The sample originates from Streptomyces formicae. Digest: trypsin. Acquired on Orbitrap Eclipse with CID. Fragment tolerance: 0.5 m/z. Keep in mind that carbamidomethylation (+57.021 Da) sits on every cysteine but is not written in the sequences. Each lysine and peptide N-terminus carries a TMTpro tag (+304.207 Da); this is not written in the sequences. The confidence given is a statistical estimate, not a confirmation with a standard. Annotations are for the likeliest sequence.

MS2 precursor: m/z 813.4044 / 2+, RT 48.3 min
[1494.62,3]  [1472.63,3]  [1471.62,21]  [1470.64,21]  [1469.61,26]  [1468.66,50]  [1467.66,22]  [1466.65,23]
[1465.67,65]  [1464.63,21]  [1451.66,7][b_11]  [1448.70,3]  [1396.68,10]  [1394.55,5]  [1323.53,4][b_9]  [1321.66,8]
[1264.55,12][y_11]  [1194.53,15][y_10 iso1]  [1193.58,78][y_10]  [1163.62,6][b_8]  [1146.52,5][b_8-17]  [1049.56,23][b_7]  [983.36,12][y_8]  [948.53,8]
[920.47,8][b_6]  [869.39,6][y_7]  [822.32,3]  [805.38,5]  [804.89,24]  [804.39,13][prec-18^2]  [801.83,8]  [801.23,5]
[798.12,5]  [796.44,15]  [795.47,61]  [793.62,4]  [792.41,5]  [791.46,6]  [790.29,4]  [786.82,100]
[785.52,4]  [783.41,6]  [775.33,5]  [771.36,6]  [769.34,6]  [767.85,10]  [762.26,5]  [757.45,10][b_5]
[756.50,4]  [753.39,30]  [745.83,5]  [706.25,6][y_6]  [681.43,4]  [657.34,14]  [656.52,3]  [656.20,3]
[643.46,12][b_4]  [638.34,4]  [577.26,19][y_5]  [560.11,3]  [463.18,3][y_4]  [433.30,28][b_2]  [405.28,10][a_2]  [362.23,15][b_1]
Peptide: GAPINYENCGAR, confident
Modified residues: only the fixed ones | Theoretical neutral mass: 1624.7952 Da | Mass error: -0.6 ppm | Matched intensity: 31% | Bonds covered: 9 of 11 | Protein's organism: Streptomyces formicae | Observed mass: 1624.794 Da | Residues whose order the peaks leave open: P3-I4, G10-A11